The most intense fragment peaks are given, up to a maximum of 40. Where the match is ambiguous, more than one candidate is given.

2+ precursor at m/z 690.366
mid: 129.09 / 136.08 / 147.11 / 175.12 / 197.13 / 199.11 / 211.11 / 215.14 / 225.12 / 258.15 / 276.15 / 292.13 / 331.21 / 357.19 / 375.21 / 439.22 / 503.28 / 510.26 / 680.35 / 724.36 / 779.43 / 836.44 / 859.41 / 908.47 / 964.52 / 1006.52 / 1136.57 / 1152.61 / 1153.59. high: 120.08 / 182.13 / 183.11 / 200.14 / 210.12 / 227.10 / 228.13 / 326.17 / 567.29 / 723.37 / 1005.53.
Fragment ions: 147.11 [y1]; 276.15 [y2]; 439.22 [y3]; 510.26 [y4]; 567.29 [y5]; 680.35 [y6]; 779.43 [y7]; 908.47 [y8]; 1005.53 [y9]; 1152.61 [y10]; 228.13 [b2]; 375.21 [b3]; 258.15 [y2-H2O]; 210.12 [b2-H2O]; 211.11 [b2-NH3]; 357.19 [b3-H2O]; 200.14 [a2]; 199.11 [int. PE-CO]; 227.10 [int. PE]; 292.13 [int. GAY]; 326.17 [int. PEV]; 120.08 [imm(F)]; 136.08 [imm(Y)]
Possible sequences:
1) QVFPEVLGAYEK (prob. 0.99)
Modifications: none
Formula: C65H98N14O19
Cleavages seen: 10 of 11
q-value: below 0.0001
Source protein: Methyltransferase (SP_1378, A0A0H2UQI1)
Residues: 144-155
Observed mass: 1378.717 Da

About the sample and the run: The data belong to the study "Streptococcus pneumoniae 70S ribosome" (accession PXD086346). Sample organism: Streptococcus pneumoniae TIGR4. Conditions of this sample: strain: TIGR4; material: purified 70S ribosome; extract: in-gel trypsin digest, three gel slices. Digestion protease: trypsin. Source instrument: Q Exactive HF.